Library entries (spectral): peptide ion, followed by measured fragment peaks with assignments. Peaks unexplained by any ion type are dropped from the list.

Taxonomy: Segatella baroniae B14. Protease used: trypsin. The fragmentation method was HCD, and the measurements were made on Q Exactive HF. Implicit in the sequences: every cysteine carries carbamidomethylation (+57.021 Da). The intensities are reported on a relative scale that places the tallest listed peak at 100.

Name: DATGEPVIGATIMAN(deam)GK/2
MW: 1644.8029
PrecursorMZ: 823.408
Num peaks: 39
129.102 9 y1-18
130.086 3 y1-17
147.113 7 y1
159.076 22 a2
169.133 25 internal-PV-28
173.092 3 internal-AT
187.071 25 b2
187.107 5 y2-17
197.128 28 internal-PV
204.134 8 y2
230.114 3 internal-ATG
244.092 4 internal-AN(deam)G
260.124 6 a3
270.108 17 b3-18
284.123 5 internal-GEP
288.118 33 b3
310.212 8 internal-PVI
319.160 6 y3
327.129 25 b4-18
343.197 5 internal-IGAT
345.140 11 b4
390.197 11 y4
438.271 7 internal-PVIGA
446.186 6 a5
456.170 19 b5-18
474.180 16 b5
521.238 19 y5
539.320 8 internal-PVIGAT
586.823 16 y12^2+
670.301 5 b7
735.370 15 y7
806.404 13 y8
845.418 3 y9-18
863.431 63 y9
976.516 47 y10
1075.589 8 y11
1154.629 7 y12-18
1172.637 100 y12
1358.702 7 y14
Confidence: high

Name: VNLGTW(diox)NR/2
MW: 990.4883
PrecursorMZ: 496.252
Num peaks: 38
72.082 100 imm V
74.061 4 imm T
86.097 32 imm L/I
87.056 4 imm N
112.088 2 imm R-17
143.118 1 internal-LG-28
158.093 4 y1-17
159.077 3 internal-GT
159.092 2 imm W
171.114 2 internal-LG
175.119 16 y1
186.124 9 a2
197.092 18 b2-17
200.140 15 internal-NL-28
214.119 58 b2
228.135 6 internal-NL
272.135 5 y2-17
285.157 1 internal-NLG
289.162 14 y2
310.177 2 b3-17
324.149 1 y5-18^2+
327.204 3 b3
367.198 2 b4-17
380.691 2 y6-18^2+
389.697 2 y6^2+
489.221 7 y3-18
490.207 8 y3-17
507.233 5 y3
590.270 2 y4-18
608.280 11 y4
647.291 7 y5-18
665.301 43 y5
760.377 3 y6-18
761.366 2 y6-17
778.386 22 y6
874.414 1 y7-18
875.402 4 y7-17
892.428 6 y7
Confidence: fairly high

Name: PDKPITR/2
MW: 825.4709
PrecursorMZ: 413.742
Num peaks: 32
70.066 99 imm P
74.061 3 imm T
84.081 23 imm K-17
86.097 23 imm L/I
101.108 1 imm K
112.087 2 imm R-17
158.092 1 y1-17
175.119 14 y1
183.149 2 internal-PI-28
185.092 19 a2
187.144 2 internal-IT-28
195.076 2 b2-18
211.144 2 internal-PI
213.087 22 b2
215.139 1 internal-IT
216.135 1 internal-DK-28
243.655 4 y4^2+
244.129 19 internal-DK
259.140 3 y2-17
276.167 4 y2
299.190 6 y5-17^2+
307.703 14 y5^2+
323.171 3 b3-18
341.181 7 b3
365.215 4 y6^2+
389.251 5 y3
404.738 6 precursor-18^2+
468.294 1 y4-18
469.277 5 y4-17
486.303 100 y4
614.398 20 y5
729.425 15 y6
Confidence: high